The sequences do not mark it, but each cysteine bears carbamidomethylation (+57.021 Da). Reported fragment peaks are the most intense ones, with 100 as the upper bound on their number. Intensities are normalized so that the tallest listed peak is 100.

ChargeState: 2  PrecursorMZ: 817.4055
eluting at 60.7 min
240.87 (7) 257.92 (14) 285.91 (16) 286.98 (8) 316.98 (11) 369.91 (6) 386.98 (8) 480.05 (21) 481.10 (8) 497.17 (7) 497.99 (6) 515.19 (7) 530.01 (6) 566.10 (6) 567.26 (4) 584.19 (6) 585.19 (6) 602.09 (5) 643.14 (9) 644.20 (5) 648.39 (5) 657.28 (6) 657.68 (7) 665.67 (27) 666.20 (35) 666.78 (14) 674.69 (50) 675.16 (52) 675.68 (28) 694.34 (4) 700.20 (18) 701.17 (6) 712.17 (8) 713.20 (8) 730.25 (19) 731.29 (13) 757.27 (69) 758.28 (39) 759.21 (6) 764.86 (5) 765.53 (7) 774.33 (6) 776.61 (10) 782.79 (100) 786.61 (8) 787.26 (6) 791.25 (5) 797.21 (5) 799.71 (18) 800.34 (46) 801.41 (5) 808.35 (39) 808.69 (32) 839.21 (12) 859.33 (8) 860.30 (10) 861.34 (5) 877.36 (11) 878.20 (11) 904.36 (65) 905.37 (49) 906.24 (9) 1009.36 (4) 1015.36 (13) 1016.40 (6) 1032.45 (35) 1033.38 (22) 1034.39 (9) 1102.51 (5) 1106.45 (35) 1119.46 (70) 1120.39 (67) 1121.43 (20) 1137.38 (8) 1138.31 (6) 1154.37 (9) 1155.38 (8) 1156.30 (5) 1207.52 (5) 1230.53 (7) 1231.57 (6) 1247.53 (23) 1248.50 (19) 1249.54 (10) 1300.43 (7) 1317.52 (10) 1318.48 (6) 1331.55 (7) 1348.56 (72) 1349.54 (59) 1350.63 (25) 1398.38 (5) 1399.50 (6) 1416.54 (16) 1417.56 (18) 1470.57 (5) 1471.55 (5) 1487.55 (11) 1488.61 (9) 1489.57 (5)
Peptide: WVTQSQFGGYYVAK
Estimated confidence: very strong, 99%
Formula: C78H108N18O21 | Monoisotopic mass: 1632.7936 Da | Backbone bonds with an ion: 12 of 13 | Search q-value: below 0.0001 | Observed mass: 1632.796 Da | Order taken from the database: W1-V2
Assigned peaks:
386.98	b3
480.05	y4
481.10	y4 13C
497.17	b4-H2O
515.19	b4
584.19	b5-H2O
602.09	b5
643.14	y5
644.20	y5 13C
675.16	y12++
700.20	y6
701.17	y6 13C
712.17	b6-H2O
730.25	b6
757.27	y7
758.28	y7 13C
808.35	precursor-H2O++
859.33	b7-H2O
860.30	b7-NH3
861.34	b7-NH3 13C
877.36	b7
904.36	y8
1015.36	y9-NH3
1016.40	y9-NH3 13C
1032.45	y9
1033.38	y9 13C
1102.51	y10-NH3
1119.46	y10
1137.38	b10-NH3
1138.31	b10-NH3 13C
1154.37	b10
1155.38	b10 13C
1230.53	y11-NH3
1231.57	y11-NH3 13C
1247.53	y11
1248.50	y11 13C
1300.43	b11-NH3
1317.52	b11
1318.48	b11 13C
1331.55	y12-NH3
1348.56	y12
1349.54	y12 13C
1399.50	b12-NH3
1416.54	b12
1417.56	b12 13C
1470.57	b13-NH3
1471.55	b13-NH3 13C
1487.55	b13
1488.61	b13 13C

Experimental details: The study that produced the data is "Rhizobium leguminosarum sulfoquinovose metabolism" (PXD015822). Derived from Rhizobium cf. leguminosarum. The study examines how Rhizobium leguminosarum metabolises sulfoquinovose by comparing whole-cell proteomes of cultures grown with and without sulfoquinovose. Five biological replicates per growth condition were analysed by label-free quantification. Conditions of this sample: material: whole cell lysate; treatment: sulfoquinovose. Proteins were subjected to digestion with trypsin. The measurements used LTQ Orbitrap Elite as the mass spectrometer and CID for fragmentation. Fragment masses are of low resolution, good to about 0.5 m/z.